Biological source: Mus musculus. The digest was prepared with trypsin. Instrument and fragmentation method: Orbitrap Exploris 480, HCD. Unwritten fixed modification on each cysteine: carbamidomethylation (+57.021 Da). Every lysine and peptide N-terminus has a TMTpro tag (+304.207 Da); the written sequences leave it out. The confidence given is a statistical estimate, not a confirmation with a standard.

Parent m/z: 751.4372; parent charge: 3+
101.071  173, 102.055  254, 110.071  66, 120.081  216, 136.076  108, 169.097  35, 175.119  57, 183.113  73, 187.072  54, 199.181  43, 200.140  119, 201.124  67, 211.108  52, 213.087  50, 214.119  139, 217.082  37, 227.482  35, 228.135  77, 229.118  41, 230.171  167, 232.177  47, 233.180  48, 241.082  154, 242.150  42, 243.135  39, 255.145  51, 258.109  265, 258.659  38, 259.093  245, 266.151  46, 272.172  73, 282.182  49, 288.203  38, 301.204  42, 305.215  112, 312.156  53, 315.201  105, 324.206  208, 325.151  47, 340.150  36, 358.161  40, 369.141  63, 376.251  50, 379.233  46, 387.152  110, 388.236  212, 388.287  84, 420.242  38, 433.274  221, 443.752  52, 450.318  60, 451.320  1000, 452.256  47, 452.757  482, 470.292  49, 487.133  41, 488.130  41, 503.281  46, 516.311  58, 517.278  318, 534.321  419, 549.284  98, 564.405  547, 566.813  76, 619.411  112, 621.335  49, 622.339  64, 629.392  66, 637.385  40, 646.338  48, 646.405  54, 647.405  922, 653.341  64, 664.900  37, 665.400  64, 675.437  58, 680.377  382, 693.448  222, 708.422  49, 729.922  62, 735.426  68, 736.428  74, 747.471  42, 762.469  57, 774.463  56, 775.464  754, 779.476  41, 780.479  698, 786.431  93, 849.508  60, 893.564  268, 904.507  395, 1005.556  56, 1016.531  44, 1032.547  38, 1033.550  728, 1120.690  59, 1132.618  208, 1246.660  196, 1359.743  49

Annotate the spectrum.
y1 +K at 451.320, y2 +L at 564.405, y3 +E at 693.448, y4 +S at 780.479, y5 +L at 893.564, y7 +NL at 1120.690, b1 +Q at 433.274, b2 +T at 534.321, b3 +L at 647.405, b4 +Q at 775.464, b5 +E at 904.507, b6 +E at 1033.550, b7 +V at 1132.618, b8 +N at 1246.660, b9 +L at 1359.743, y3-18 at 675.437, y4-18 at 762.469, b2-18 at 516.311, b3-18 at 629.392, b6-17 at 1016.531, a3 at 619.411, a4 at 747.471, a6 at 1005.556, int. LS-18 at 183.113, int. NL-28 at 200.140, int. LS at 201.124, int. EV-18 at 211.108, int. VN at 214.119, int. SE at 217.082, int. NL at 228.135, int. EV at 229.118, int. EE-18 at 241.082, int. LQ at 242.150, int. EL at 243.135, int. QE at 258.109, int. EE at 259.093, int. EEV-18 at 340.150, int. EEV at 358.161, int. QEE-18 at 369.141, int. QEE at 387.152, Q immonium at 101.071, E immonium at 102.055, whole tag at 305.215

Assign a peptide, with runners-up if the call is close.
QTLQEEVNLLSELK (0.99)